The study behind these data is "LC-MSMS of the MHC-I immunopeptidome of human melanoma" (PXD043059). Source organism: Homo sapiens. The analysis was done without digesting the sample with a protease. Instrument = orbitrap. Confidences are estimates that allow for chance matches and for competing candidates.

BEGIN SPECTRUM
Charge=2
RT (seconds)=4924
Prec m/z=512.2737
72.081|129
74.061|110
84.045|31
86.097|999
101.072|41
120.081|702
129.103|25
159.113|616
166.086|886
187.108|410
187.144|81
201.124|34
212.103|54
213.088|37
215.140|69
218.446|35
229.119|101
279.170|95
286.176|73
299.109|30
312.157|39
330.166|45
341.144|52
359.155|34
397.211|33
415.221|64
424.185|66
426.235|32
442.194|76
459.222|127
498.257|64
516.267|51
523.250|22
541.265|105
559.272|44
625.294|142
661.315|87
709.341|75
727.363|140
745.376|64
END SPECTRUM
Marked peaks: 166.086 y1 +F, 279.170 y2 +L, 187.108 b2 +SV, 286.176 b3 +V, 415.221 b4 +E, 516.267 b5 +T, 745.376 b7 +QT, 397.211 b4-H2O, 498.257 b5-H2O, 727.363 b7-H2O, 159.113 a2, 187.144 int(TL-CO), 201.124 int(VE-CO), 215.140 int(TL), 229.119 int(VE), 312.157 int(VET-H2O), 330.166 int(VET), 341.144 int(ETQ-H2O), 359.155 int(ETQ), 72.081 imm V, 74.061 imm T, 84.045 imm E-H2O, 86.097 imm L/I, 101.072 imm Q, 120.081 imm F
Putative IDs: {"SVVETQTLF": 0.99}
Molecular formula: C46H74N10O16
Calculated monoisotopic mass: 1022.5284 Da
Intensity explained: 84%
Cleavages seen: 6 of 8
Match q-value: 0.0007
Taxon: Homo sapiens
Observed mass: 1022.533 Da
Residues whose order the peaks leave open: S1-V2, Q6-T7